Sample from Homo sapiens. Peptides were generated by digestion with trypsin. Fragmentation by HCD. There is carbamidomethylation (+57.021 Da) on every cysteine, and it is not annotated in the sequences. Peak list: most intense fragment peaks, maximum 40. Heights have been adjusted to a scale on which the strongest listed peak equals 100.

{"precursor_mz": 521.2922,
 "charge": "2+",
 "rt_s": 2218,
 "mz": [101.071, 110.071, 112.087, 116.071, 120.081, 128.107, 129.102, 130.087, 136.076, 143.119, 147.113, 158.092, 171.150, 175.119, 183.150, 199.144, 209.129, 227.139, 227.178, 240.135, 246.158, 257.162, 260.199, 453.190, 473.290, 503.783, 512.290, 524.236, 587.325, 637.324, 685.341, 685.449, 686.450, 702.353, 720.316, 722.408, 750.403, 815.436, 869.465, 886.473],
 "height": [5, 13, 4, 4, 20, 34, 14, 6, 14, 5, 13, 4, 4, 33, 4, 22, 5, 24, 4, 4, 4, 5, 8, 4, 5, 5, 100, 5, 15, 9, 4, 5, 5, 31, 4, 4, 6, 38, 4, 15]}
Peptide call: (ac)-LALDNGGLAR
Est. probability: 90%
Alternatives: n/a
Mods: acetylation on the N-terminus; Calculated monoisotopic mass: 1040.5615 Da; Matched intensity: 45%; Bond coverage: 6 of 9; Source protein: Inter-alpha-trypsin inhibitor heavy chain H4 (ITIH4, Q14624); Neutral mass: 1040.570 Da
Assignments:
- immonium R-NH3, 112.087
- a1, 128.107
- y1-NH3, 158.092
- y1, 175.119
- a2, 199.144
- b2-H2O, 209.129
- b2, 227.139
- y2, 246.158
- y6, 587.325
- y7, 702.353
- y8, 815.436
- y9, 886.473